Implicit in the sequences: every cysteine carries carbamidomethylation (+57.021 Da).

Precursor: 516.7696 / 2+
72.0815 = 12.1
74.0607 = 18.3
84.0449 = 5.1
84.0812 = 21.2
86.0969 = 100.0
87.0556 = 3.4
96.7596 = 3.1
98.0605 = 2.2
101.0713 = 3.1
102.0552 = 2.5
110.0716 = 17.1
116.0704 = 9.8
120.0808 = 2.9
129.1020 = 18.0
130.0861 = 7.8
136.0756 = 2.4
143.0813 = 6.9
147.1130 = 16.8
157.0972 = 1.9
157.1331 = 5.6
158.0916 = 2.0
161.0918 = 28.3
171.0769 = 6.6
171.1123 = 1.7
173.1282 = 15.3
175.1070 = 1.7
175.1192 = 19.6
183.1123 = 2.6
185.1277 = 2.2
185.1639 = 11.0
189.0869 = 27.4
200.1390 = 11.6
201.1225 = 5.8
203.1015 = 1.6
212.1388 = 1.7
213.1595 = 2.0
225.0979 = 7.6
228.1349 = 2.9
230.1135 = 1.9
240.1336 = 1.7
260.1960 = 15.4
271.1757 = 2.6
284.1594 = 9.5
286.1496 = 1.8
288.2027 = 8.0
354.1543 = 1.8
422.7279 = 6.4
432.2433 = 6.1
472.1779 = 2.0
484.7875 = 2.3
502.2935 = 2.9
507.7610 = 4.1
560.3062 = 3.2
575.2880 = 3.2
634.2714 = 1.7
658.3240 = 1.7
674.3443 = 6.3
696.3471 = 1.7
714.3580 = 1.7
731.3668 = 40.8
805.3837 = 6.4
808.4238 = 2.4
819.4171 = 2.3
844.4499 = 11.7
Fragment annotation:
y1 +K: 147.1130
y2 +I: 260.1960
y4 +GD: 432.2433
y5 +Q: 560.3062
y6 +N: 674.3443
y7 +G: 731.3668
y8 +L: 844.4499
y8 2+: 422.7279
b2 +TS: 189.0869
y1-H2O: 129.1020
y1-NH3: 130.0861
b2-H2O: 171.0769
b3-H2O: 284.1594
a1: 74.0607
a2: 161.0918
precursor-H2O 2+: 507.7610
int(LG): 171.1123
int(SL-CO): 173.1282
int(SL-H2O): 183.1123
int(SL): 201.1225
immonium Q-NH3: 84.0449
immonium K-NH3: 84.0812
immonium L/I: 86.0969
immonium N: 87.0556
immonium Q: 101.0713
Potential peptides: {"TSLGNQGDIK": 0.99}
Mods: none
Matched intensity: 69%
Bond coverage: 7 of 9
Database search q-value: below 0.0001
Protein: SCP domain-containing protein (TRIADDRAFT_51643, B3RKD7)
Protein positions: 275-284
Residues the ladder does not order: T1-S2, G7-D8

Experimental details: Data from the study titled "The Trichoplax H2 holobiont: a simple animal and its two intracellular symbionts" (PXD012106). Material from Trichoplax sp. H2 was analysed. Recorded for this sample: material: whole animals. Protein digestion was performed with trypsin. Spectra were recorded on Q Exactive using HCD fragmentation.